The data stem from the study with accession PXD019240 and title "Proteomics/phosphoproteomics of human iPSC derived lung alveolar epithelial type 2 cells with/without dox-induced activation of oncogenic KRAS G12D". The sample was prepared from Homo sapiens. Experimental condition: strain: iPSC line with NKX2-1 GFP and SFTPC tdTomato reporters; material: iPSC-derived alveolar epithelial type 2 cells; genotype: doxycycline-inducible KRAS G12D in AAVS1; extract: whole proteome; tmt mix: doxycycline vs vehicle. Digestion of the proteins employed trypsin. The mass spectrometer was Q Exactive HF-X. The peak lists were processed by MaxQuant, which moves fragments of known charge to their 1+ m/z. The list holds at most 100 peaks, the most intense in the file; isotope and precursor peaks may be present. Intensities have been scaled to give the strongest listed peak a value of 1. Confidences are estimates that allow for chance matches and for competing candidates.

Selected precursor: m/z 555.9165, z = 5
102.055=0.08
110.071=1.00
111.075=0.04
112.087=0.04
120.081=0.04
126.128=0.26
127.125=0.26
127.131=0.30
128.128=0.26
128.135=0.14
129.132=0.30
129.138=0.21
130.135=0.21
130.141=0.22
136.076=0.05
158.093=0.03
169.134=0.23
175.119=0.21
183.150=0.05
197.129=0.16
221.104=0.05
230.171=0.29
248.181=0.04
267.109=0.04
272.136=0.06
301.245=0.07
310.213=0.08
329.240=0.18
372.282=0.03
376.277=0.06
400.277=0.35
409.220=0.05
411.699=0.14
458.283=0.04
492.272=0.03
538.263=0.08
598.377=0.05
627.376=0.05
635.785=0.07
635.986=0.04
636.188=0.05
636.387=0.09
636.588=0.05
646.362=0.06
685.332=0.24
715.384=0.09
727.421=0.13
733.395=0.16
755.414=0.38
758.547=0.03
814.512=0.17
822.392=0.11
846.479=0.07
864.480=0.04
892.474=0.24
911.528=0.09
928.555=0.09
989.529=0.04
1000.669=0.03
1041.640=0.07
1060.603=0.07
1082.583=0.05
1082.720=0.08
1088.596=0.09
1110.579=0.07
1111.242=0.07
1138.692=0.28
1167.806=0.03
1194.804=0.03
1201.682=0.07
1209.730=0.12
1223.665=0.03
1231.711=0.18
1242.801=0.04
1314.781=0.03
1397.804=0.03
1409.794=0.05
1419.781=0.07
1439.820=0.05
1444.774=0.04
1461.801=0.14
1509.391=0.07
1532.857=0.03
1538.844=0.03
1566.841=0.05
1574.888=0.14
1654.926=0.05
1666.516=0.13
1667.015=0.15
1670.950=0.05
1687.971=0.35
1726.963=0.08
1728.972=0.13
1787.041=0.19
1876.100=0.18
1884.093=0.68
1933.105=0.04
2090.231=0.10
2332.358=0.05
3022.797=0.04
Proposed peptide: (tmt)-VAPEEHPVLLTEAPLNPK(tmt)ANR, carrying a sodium ion in place of a proton (+21.982 Da) at an undetermined site [0.90]
Peaks accounted for: 110.071 -> immonium H, 1884.093 -> y15, 755.414 -> b5, 400.277 -> b2, 1687.971 -> y13, 129.132 -> reporter, 127.131 -> reporter, 230.171 -> whole tag, 1138.692 -> y8, 127.125 -> reporter, 126.128 -> reporter, 128.128 -> reporter, 892.474 -> b6, 169.134 -> int(PV-28), 130.141 -> reporter, 130.135 -> reporter, 175.119 -> y1, 129.138 -> reporter, 1787.041 -> y14, 329.240 -> b1, 814.512 -> y5, 197.129 -> int(PV), 1461.801 -> y11, 128.135 -> reporter, 1574.888 -> y12, 727.421 -> a5, 1209.730 -> y9, 928.555 -> y6, 911.528 -> y6-17, 1088.596 -> b8, 310.213 -> int(PVL), 102.055 -> immonium E, 1201.682 -> b9, 1060.603 -> a8, 301.245 -> a1, 1041.640 -> y7, 272.136 -> y2-17, 1566.841 -> b12, 1670.950 -> y13-17, 989.529 -> b7, 864.480 -> a6, 267.109 -> int(EH), 1444.774 -> y11-17, 112.087 -> immonium R-17, 111.075 -> immonium H isotope, 1397.804 -> b11-18, 372.282 -> a2, 158.093 -> y1-17, 1538.844 -> a12